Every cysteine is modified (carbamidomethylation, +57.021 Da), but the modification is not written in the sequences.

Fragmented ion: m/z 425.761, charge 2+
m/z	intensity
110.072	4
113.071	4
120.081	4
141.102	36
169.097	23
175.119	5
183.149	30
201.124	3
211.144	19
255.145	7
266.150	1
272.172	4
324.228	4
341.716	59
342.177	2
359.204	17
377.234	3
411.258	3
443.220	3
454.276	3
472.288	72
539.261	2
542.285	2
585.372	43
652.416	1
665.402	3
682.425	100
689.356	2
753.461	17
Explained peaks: {"a2": 141.102, "b2": 169.097, "y1": 175.119, "internal PL-CO": 183.149, "internal LS": 201.124, "internal PL": 211.144, "y2-NH3": 255.145, "b3": 266.150, "y2": 272.172, "internal PLL": 324.228, "y6++": 341.716, "y3-NH3": 342.177, "y3": 359.204, "y7++": 377.234, "internal PLLS": 411.258, "y4-H2O": 454.276, "y4": 472.288, "y5": 585.372, "y6-NH3": 665.402, "y6": 682.425, "y7": 753.461}
Best hit: PAPLLSPR, confident
Modifications: none; Calculated monoisotopic mass: 849.5072 Da; Intensity explained: 95%; Order taken from the database: none

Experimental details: Organism of origin: Homo sapiens. Ion dissociation was performed by HCD.